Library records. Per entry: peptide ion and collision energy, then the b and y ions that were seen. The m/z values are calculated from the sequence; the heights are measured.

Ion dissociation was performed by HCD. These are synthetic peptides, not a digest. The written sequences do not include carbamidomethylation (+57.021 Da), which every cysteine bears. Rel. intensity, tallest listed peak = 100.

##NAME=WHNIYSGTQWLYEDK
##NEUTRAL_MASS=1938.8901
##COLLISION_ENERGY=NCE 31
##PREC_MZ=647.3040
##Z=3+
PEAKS
147.113(22) <y1>
262.140(58) <y2>
324.146(46) <b2>
391.182(25) <y3>
401.188(2) <b6 2+>
427.208(5) <y6 2+>
429.698(2) <b7 2+>
438.188(30) <b3>
480.222(9) <b8 2+>
544.251(2) <b9 2+>
551.273(38) <b4>
554.246(100) <y4>
637.291(8) <b10 2+>
667.330(84) <y5>
695.320(2) <y11 2+>
714.336(26) <b5>
801.368(13) <b6>
853.409(99) <y6>
858.389(17) <b7>
959.437(13) <b8>
981.468(16) <y7>
1082.515(5) <y8>
1087.496(25) <b9>
1139.537(4) <y9>
1226.569(2) <y10>
1273.575(3) <b10>

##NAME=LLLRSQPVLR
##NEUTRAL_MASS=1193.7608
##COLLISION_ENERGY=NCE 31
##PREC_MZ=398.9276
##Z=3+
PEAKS
175.119(19) <y1>
227.175(5) <b2>
242.666(3) <y4 2+>
288.203(4) <y2>
387.271(3) <y3>
428.262(5) <y7 2+>
484.324(16) <y4>
484.804(100) <y8 2+>
541.346(63) <y9 2+>
612.383(1) <y5>
699.415(5) <y6>
711.451(2) <b6>

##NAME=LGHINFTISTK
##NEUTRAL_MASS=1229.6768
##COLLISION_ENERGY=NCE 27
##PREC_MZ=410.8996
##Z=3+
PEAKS
147.113(29) <y1>
171.113(2) <b2>
224.642(7) <y4 2+>
248.160(30) <y2>
268.153(6) <b5 2+>
308.172(37) <b3>
335.193(100) <y3>
341.687(3) <b6 2+>
392.211(8) <b7 2+>
421.256(11) <b4>
448.277(91) <y4>
530.793(3) <y9 2+>
535.299(31) <b5>
549.324(46) <y5>
559.304(23) <y10 2+>
682.367(29) <b6>
696.393(8) <y6>
783.415(10) <b7>
810.436(11) <y7>
923.520(10) <y8>

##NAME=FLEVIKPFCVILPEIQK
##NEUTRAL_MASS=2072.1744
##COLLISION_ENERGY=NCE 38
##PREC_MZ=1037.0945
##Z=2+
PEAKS
147.113(6) <y1>
261.160(76) <b2>
275.171(12) <y2>
388.255(17) <y3>
390.202(100) <b3>
489.271(36) <b4>
517.298(4) <y4>
567.804(2) <b9 2+>
602.355(7) <b5>
614.351(62) <y5>
727.435(17) <y6>
736.421(2) <y12 2+>
840.519(6) <y7>
939.587(1) <y8>
1099.618(3) <y9>
1134.602(3) <b9>
1233.670(5) <b10>
1343.739(9) <y11>
1346.754(3) <b11>
1471.834(2) <y12>

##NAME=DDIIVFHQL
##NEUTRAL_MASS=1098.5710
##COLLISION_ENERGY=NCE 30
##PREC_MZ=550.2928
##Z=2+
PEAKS
132.102(13) <y1>
231.061(49) <b2>
260.160(14) <y2>
344.145(100) <b3>
397.219(66) <y3>
457.229(23) <b4>
544.288(51) <y4>
556.298(4) <b5>
643.356(89) <y5>
756.440(81) <y6>
869.524(9) <y7>

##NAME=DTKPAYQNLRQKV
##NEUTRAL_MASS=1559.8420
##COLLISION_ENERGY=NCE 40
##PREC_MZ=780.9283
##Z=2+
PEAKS
217.082(5) <b2>
246.181(5) <y2>
345.177(1) <b3>
374.240(2) <y3>
442.230(4) <b4>
524.799(3) <y8 2+>
530.341(12) <y4>
560.317(2) <y9 2+>
608.844(8) <y10 2+>
643.425(9) <y5>
672.891(3) <y11 2+>
723.415(2) <y12 2+>
757.468(18) <y6>
885.526(21) <y7>
1048.590(25) <y8>
1119.627(22) <y9>
1216.680(100) <y10>
1344.775(2) <y11>

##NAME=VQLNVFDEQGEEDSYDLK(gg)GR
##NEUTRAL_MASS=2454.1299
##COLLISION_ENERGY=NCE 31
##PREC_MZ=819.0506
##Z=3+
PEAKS
175.119(9) <y1>
228.134(100) <b2>
232.140(40) <y2>
341.218(14) <b3>
433.230(3) <y6 2+>
455.261(14) <b4>
474.278(28) <y3>
554.330(14) <b5>
587.362(25) <y4>
701.398(4) <b6>
702.389(41) <y5>
755.842(4) <y12 2+>
820.363(3) <y13 2+>
865.453(22) <y6>
945.468(4) <b8>
951.411(19) <y15 2+>
952.485(31) <y7>
1000.945(7) <y16 2+>
1057.967(6) <y17 2+>
1067.512(27) <y8>
1114.509(6) <y18 2+>
1178.538(5) <y19 2+>
1196.554(27) <y9>
1325.597(5) <y10>
1382.618(24) <y11>
1510.677(7) <y12>

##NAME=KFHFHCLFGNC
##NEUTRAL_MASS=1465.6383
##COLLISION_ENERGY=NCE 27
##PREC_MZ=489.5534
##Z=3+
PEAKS
179.048(100) <y1>
276.171(6) <b2>
293.091(8) <y2>
349.182(5) <b5 2+>
350.113(2) <y3>
413.230(10) <b3>
429.197(17) <b6 2+>
485.739(60) <b7 2+>
497.181(2) <y4>
559.274(78) <b8 2+>
587.784(63) <b9 2+>
644.806(97) <b10 2+>
697.357(11) <b5>
857.388(3) <b6>
970.472(11) <b7>

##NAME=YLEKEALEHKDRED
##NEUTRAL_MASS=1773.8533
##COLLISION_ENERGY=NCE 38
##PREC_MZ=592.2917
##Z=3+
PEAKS
134.045(16) <y1>
277.155(40) <b2>
400.188(51) <y6 2+>
419.188(31) <y3>
521.252(16) <y8 2+>
534.215(49) <y4>
556.770(32) <y9 2+>
557.282(13) <b9 2+>
621.291(46) <y10 2+>
662.310(97) <y5>
685.339(66) <y11 2+>
749.860(100) <y12 2+>
799.369(69) <y6>
806.402(26) <y13 2+>
928.412(32) <y7>
1041.496(24) <y8>
1112.533(33) <y9>
1241.576(24) <y10>